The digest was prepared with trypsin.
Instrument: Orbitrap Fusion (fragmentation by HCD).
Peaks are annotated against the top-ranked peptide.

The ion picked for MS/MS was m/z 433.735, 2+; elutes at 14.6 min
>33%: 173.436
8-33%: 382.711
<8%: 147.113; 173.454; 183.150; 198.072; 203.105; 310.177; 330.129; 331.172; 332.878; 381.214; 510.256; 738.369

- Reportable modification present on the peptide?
  Negative.

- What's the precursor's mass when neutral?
  865.455 Da, obtained as 2 × (m/z − 1.00728).

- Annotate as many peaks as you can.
  147.113 is y1, 310.177 is y2, 381.214 is y3, 510.256 is y4, 738.369 is y6

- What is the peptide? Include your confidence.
  KVEEAYK
Chance of being right: 99%
Close rivals: n/a

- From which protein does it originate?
  Small ribosomal subunit protein uS2 (rpsB, Q185S8), residues 49 to 55.

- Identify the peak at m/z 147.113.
  The annotation at m/z 147.113 is y1, which stands for the last residue (K), charge 1+.

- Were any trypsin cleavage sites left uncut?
  1 (after K1).